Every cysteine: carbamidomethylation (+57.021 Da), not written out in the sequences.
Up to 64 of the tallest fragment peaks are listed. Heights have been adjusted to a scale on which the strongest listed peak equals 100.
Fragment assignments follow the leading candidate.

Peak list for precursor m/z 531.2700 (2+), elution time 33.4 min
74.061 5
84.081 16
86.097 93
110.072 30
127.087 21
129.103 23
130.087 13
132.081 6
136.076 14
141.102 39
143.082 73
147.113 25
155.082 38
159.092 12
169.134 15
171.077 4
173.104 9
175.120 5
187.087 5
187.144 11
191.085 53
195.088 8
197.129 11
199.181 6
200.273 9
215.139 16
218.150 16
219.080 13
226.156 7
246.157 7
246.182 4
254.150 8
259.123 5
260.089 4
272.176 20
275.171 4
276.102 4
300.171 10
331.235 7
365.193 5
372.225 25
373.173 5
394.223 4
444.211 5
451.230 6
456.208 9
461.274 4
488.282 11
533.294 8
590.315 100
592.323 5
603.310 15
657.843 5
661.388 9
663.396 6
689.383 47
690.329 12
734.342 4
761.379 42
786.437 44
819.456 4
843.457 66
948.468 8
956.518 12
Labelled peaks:
- y1 +K, 147.113
- y2 +A, 218.150
- y3 +I, 331.235
- y5 +SD, 533.294
- y6 +G, 590.315
- y7 +V, 689.383
- y8 +P, 786.437
- y9 +G, 843.457
- b2 +SM, 219.080
- b3 +G, 276.102
- y1-H2O, 129.103
- y1-NH3, 130.087
- a2, 191.085
- int(GP-CO), 127.087
- int(GP), 155.082
- int(PV-CO), 169.134
- int(PV), 197.129
- int(GPV), 254.150
- int(GSD), 260.089
- int(GSDI), 373.173
- int(PVGSD), 456.208
- imm. K-NH3, 84.081
- imm. L/I, 86.097
Ranked matches: {"SMGPVGSDIAK": "99%"}
PTMs: none; Formula: C44H76N12O16S; Theoretical neutral mass: 1060.5223 Da; Backbone bonds with an ion: 8 of 10; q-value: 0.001; Measured neutral mass: 1060.525 Da

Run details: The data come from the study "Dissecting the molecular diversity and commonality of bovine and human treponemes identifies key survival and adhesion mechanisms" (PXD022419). The sample: organism: Treponema phagedenis; material: cell pellet. The digest was prepared with trypsin. The instrument used was Q Exactive.